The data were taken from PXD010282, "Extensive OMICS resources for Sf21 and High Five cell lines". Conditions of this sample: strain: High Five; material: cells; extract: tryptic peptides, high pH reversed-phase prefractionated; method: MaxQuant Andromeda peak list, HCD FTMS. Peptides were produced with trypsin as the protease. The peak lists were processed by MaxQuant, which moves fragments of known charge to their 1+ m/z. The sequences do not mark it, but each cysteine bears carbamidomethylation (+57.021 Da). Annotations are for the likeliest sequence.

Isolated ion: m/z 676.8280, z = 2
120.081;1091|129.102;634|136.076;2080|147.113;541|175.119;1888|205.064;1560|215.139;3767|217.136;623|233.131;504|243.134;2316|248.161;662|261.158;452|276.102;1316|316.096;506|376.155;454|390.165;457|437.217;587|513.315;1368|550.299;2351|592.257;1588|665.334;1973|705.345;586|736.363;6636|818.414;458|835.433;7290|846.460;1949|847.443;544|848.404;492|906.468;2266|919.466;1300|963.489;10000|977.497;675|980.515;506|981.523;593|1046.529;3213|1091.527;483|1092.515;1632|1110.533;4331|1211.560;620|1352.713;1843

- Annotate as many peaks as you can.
  175.119 (y1) | 437.217 (y3) | 550.299 (y4) | 665.334 (y5) | 736.363 (y6) | 835.433 (y7) | 906.468 (y8) | 963.489 (y9) | 1110.533 (y10) | 243.134 (b2) | 390.165 (b3) | 818.414 (y7-NH3) | 1046.529 (y10-CH4SO) | 1092.515 (y10-H2O) | 215.139 (a2) | 205.064 (internal M[Oxidation]G) | 261.158 (internal LF) | 276.102 (internal M[Oxidation]GA) | 120.081 (Imm-F)

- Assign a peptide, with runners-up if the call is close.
  LEM[Oxidation]GAVADLFDR (confident, 99%)

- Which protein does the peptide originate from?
  Uncharacterized protein LOC118277469 isoform X1 (LOC118277469, A0A9R0EX24, Spodoptera frugiperda), residues 8886 to 8897; number of other genes with the same peptide: 2.